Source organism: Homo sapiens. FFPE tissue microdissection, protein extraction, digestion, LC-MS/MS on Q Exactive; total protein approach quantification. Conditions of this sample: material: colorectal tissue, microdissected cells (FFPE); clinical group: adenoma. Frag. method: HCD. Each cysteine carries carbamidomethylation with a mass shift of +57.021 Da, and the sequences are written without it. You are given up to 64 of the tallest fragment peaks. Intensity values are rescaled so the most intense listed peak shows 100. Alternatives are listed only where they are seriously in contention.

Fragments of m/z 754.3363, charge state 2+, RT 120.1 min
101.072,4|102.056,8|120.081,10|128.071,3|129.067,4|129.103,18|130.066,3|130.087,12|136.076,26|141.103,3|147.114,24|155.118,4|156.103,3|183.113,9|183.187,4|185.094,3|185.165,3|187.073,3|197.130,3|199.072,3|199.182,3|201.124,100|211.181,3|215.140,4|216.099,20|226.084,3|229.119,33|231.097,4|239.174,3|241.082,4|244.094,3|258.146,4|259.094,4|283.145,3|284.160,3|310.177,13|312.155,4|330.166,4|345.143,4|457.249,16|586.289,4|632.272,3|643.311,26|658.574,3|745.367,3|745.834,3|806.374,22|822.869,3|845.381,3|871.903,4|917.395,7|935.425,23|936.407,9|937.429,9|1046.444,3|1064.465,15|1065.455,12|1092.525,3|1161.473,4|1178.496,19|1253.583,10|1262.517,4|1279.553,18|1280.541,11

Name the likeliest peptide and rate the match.
DITNEEYGEFYK
Match probability: 99%

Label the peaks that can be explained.
- y1, 147.114
- y2, 310.177
- y3, 457.249
- y4, 586.289
- y5, 643.311
- y6, 806.374
- y7, 935.425
- y8, 1064.465
- y9, 1178.496
- y10, 1279.553
- b2, 229.119
- b3, 330.166
- y1-H2O, 129.103
- y1-NH3, 130.087
- y8-H2O, 1046.444
- y9-NH3, 1161.473
- y10-NH3, 1262.517
- b3-H2O, 312.155
- a2, 201.124
- int(GE), 187.073
- int(IT-H2O), 197.130
- int(IT), 215.140
- int(TN), 216.099
- int(NE-H2O), 226.084
- int(EE-CO), 231.097
- int(EE-H2O), 241.082
- int(NE), 244.094
- int(EE), 259.094
- int(TNE), 345.143
- immonium E, 102.056
- immonium F, 120.081
- immonium Y, 136.076

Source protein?
Heat shock protein HSP 90-alpha (HSP90AA1, P07900), residues 303 to 314.